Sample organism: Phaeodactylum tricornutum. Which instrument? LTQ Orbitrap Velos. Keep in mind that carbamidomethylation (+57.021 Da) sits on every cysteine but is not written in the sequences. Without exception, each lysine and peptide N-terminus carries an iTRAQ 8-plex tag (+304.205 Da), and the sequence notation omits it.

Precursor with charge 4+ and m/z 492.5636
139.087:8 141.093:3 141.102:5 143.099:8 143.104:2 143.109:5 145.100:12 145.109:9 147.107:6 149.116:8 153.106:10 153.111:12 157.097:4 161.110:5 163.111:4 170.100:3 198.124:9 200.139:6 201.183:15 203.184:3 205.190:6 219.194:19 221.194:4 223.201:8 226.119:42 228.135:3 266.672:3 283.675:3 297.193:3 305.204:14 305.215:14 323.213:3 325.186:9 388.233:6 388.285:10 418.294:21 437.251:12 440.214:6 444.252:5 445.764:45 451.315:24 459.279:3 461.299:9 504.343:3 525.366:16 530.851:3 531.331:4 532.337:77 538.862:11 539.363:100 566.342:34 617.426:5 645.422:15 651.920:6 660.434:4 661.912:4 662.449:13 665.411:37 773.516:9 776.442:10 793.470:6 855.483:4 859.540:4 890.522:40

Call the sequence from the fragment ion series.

Given a precursor m/z of 492.5636 and a charge of 4+, the neutral mass equals 1966.225 Da.

y series, read from the C-terminus, beginning at water plus a proton (19.018):
y1 451.315: +432.297 = K(+304.21)
y2 566.342: +115.027 = D
y3 665.411: +99.069 = V
y4 793.470: +128.059 = Q
y5 890.522: +97.052 = P
Subtracting the last y ion from MH+: 1076.71 = an unread stretch

From a start of one proton (1.007), the b ions read from the N-terminal end:
b1 418.294: +417.287 = L/I with the terminal +304.21
b2 532.337: +114.043 = N
b3 645.422: +113.085 = L/I

Across the two ladders, b 645.422 to the complement of y 890.522: 432.30 = K(+304.21)

The peptide that matches is INIKPQVDK, with a calculated mass of 1966.234 Da. The masses do not tell L from I, so that choice is not read from the ladders.

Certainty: 99%
Ion assignments: 198.124 [internal PQ-CO], 200.139 [internal NI-CO], 226.119 [internal PQ], 228.135 [internal NI], 283.675 [y2²⁺], 305.215 [cleaved tag], 325.186 [internal PQV], 388.233 [y4-H2O²⁺], 418.294 [b1], 437.251 [y5-NH3²⁺], 440.214 [internal PQVD], 445.764 [y5²⁺], 451.315 [y1], 504.343 [a2], 530.851 [b4-NH3²⁺], 532.337 [b2], 539.363 [b4²⁺], 566.342 [y2], 617.426 [a3], 645.422 [b3], 651.920 [b6²⁺], 660.434 [internal NIK], 661.912 [y6²⁺], 665.411 [y3], 776.442 [y4-NH3], 793.470 [y4], 890.522 [y5]